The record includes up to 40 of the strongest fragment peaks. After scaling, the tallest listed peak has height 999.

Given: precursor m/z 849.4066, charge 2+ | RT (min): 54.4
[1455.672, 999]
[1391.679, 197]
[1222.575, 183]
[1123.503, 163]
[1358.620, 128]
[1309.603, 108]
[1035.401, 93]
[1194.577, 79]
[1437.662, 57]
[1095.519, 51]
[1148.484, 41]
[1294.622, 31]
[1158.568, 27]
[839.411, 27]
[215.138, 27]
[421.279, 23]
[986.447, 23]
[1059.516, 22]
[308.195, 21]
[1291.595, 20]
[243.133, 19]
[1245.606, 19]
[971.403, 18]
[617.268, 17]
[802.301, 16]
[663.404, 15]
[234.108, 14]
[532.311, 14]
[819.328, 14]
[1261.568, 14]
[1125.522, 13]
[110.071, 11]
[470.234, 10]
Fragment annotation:
- imm. H, 110.071
- a2, 215.138
- y2, 234.108
- b2, 243.133
- int(LPP), 308.195
- int(LPPL), 421.279
- y4, 470.234
- b5-H2O, 532.311
- y5, 617.268
- b6, 663.404
- y7-NH3, 802.301
- y7, 819.328
- y9-CH4SO, 971.403
- y9, 1035.401
- y10, 1148.484
- y11, 1261.568
- y12-CH4SO, 1294.622
- y12, 1358.620
- y13-CH4SO, 1391.679
- y13-H2O, 1437.662
- y13, 1455.672
Call: ELPPLISESDM(+15.99)HVSQ
Match probability: 0.99
Next best: none found
Chemical formula: C72H116N18O27S; Calculated monoisotopic mass: 1696.7978 Da; Precursor mass error: +0.5 ppm; Matched intensity: 71%; Cleavages seen: 9 of 14; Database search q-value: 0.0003; Species: Bos taurus; Order not shown by the fragments: E1-L2, S7-E8, S9-D10, H12-V13, S14-Q15

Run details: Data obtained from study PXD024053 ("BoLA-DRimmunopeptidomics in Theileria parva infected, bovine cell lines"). The biological material was derived from Bos taurus. No protease digestion was performed before the peptides were measured.